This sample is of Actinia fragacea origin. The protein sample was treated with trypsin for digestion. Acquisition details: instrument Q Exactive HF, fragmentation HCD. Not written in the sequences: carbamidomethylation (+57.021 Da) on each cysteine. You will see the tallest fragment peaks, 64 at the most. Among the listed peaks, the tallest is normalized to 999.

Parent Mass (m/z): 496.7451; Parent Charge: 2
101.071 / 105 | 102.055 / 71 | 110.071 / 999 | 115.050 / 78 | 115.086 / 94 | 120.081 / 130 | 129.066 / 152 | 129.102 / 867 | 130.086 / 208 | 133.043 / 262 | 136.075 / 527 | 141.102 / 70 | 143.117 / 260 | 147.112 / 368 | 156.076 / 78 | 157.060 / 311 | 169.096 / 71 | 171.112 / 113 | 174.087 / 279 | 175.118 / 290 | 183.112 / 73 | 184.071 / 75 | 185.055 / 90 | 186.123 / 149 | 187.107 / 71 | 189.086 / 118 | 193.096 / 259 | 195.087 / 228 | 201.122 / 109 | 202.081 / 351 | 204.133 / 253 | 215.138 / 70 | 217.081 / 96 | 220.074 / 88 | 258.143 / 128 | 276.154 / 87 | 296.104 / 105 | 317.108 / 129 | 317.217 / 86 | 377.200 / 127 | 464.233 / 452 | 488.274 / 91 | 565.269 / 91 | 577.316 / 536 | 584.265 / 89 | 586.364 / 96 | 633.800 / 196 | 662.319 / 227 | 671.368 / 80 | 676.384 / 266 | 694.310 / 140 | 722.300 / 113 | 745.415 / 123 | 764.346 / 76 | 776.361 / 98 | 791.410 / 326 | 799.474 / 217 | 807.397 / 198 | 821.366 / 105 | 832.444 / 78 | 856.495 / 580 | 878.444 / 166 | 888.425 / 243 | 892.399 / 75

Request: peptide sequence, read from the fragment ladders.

The uncharged mass of the precursor at m/z 496.7451 (2+) is 991.476 Da.

The y-ion series, read from the C-terminus, with a start of 19.018 (water plus a proton):
y1 147.112: +128.094 = K
y2 276.154: +129.042 = E
y3 377.200: +101.046 = T
y4 464.233: +87.033 = S
y5 577.316: +113.083 = L/I
y6 676.384: +99.068 = V
y7 791.410: +115.026 = D
y8 878.444: +87.034 = S
Step from the final y ion to the whole peptide (MH+): 114.04 = N

The b series is read from the N-terminus and starts from a proton (1.007):
b2 202.081: +201.074 = a gap, perhaps N + S
b3 317.108: +115.027 = D

With a calculated mass of 991.482 Da, NSDVLSTEK is the matched peptide. The ladders do not distinguish L from I.

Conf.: high
Marked peaks: 102.055 (immonium E) | 129.102 (y1-H2O) | 130.086 (y1-NH3) | 147.112 (y1) | 174.087 (a2) | 184.071 (b2-H2O) | 185.055 (b2-NH3) | 202.081 (b2) | 258.143 (y2-H2O) | 276.154 (y2) | 317.108 (b3) | 377.200 (y3) | 464.233 (y4) | 577.316 (y5) | 676.384 (y6) | 791.410 (y7) | 878.444 (y8)